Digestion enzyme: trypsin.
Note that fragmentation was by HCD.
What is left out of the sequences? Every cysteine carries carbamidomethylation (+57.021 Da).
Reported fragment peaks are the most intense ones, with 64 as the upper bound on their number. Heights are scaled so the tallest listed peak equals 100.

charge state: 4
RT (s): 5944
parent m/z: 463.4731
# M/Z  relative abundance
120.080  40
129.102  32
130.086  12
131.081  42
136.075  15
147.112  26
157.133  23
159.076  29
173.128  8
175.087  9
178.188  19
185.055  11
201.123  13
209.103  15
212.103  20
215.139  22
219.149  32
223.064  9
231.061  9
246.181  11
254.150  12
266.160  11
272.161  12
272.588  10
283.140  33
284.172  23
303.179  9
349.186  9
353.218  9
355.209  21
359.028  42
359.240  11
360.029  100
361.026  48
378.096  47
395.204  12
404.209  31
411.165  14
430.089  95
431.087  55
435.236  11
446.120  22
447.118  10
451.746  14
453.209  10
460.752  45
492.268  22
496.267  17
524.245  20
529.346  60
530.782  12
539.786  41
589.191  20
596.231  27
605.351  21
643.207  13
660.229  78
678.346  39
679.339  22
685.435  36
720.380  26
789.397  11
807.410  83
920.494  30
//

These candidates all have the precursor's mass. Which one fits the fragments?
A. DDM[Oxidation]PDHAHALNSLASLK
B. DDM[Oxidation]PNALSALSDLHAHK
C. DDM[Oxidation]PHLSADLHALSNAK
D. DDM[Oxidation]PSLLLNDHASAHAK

The answer is B.

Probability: 98%
What each peak is: 807.410 y7+ | 660.229 b6+ | 378.096 b3+ | 460.752 y8++ | 539.786 y10++ | 283.140 int(PNA) | 129.102 y1-H2O+ | 404.209 y7++ | 920.494 y8+ | 596.231 b6-CH4SO+ | 720.380 y6+ | 147.112 y1+ | 284.172 y2+ | 492.268 y4+ | 355.209 y3+ | 605.351 y5+ | 589.191 b5+ | 496.267 y9++ | 451.746 y8-H2O++ | 643.207 b6-NH3+ | 130.086 y1-NH3+ | 530.782 y10-H2O++ | 395.204 y7-H2O++ | 272.161 int(ALS) | 254.150 int(ALS-H2O) | 266.160 y2-H2O+ | 789.397 y7-H2O+ | 453.209 int(SDLH) | 231.061 b2+ | 303.179 y5++